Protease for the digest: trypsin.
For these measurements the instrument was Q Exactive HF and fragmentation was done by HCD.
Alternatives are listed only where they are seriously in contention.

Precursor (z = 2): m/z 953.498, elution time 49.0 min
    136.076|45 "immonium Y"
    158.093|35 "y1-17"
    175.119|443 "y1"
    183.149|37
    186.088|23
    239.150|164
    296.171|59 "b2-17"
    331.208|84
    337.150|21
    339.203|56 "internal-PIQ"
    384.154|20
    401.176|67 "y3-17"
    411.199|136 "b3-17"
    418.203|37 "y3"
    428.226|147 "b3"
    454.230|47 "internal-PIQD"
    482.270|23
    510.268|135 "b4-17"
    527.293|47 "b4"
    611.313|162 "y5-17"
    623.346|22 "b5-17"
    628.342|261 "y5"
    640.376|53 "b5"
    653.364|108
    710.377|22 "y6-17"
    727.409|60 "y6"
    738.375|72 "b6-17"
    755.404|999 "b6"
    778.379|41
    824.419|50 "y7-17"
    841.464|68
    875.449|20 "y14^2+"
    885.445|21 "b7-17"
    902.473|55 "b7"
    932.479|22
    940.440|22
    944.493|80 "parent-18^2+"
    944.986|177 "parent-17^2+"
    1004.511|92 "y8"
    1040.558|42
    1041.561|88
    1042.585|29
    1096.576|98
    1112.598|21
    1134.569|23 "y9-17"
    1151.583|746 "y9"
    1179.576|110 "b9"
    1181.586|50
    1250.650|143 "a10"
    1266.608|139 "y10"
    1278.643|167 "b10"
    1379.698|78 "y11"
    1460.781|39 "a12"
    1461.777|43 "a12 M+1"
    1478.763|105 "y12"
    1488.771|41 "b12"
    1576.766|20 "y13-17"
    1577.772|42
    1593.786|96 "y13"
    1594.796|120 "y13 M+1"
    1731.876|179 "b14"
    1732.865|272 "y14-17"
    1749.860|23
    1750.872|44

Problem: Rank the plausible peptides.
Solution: [Carbamidomethyl]-VRDVLDFYNVPIQDR
Match confidence: 90%
Other contenders: none in contention

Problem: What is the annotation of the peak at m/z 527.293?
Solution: The ion b4 accounts for m/z 527.293: the first 4 residues (VRDV), charge 1+.